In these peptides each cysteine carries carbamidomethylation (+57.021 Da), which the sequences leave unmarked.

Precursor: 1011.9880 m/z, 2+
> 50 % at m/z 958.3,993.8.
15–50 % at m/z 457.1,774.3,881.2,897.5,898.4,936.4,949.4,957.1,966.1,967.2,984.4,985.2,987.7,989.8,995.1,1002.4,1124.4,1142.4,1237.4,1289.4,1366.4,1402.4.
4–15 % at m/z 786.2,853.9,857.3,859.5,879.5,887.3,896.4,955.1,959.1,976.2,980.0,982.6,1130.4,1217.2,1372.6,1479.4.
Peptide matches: {"TLDDVIEGADIFLGCSGP[Oxidation]K": "long shot, 30%"}
Labelled peaks: 881.2 (y8), 1237.4 (y12), 1366.4 (y13), 1479.4 (y14), 786.2 (b7), 1142.4 (b11), 1289.4 (b12), 1402.4 (b13), 1124.4 (b11-18)

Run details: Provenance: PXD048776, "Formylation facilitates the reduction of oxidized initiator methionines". Organism(s): Escherichia coli. Digestion enzyme: trypsin. The experiment used CID for fragmentation. Fragment tolerance: 0.5 m/z.